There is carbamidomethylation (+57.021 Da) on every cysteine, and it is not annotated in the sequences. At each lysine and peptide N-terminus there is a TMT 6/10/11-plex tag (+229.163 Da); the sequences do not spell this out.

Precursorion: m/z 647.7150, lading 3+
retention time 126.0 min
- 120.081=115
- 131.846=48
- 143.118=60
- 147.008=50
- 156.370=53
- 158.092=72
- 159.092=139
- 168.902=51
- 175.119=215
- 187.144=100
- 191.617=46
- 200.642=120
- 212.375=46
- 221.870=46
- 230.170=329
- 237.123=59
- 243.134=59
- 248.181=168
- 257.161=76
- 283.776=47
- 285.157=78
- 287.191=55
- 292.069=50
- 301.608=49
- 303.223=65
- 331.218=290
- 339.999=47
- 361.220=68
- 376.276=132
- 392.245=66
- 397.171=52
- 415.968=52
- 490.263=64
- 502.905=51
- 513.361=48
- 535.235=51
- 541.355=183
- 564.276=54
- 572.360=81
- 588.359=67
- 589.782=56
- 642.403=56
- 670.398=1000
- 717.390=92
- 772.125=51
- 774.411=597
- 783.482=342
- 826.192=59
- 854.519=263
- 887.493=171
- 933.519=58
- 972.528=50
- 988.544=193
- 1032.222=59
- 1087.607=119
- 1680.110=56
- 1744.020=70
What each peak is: y1 +R (175.119); y3 +SV (361.220); y4 +E (490.263); y6 +NL (717.390); y7 +G (774.411); y8 +L (887.493); y9 +T (988.544); y10 +V (1087.607); b1 +T (331.218); b3 +PL (541.355); b4 +E (670.398); b5 +L (783.482); b6 +A (854.519); y1-NH3 (158.092); y2-NH3 (257.161); y4-NH3^2 (237.123); a1 (303.223); a3 (513.361); a4 (642.403); internal LE (243.134); internal LGN (285.157); cleaved tag (230.170)
Rank 1: TPLELAVTLGNLESVR (confident, 99%)
Formula: C83[13C]4H150N21[15N]O27
Monoisotopic mass: 1940.1145 Da
Precursor mass error: +4.4 ppm
Explained intensity: 65%
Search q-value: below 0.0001
Protein match: Ankyrin repeat domain-containing protein 13D (Ankrd13d, Q6PD24)
Organism: Mus musculus
Precursor neutral mass: 1940.123 Da

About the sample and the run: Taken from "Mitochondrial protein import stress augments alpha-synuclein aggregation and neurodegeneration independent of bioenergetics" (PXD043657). The sample was taken from Mus musculus. Conditions of this sample: material: spinal cord, Triton X-100 insoluble fraction; extract: 0.5% Triton X-100 insoluble fraction. Proteins were proteolysed with trypsin. Data were collected on Orbitrap Fusion Lumos.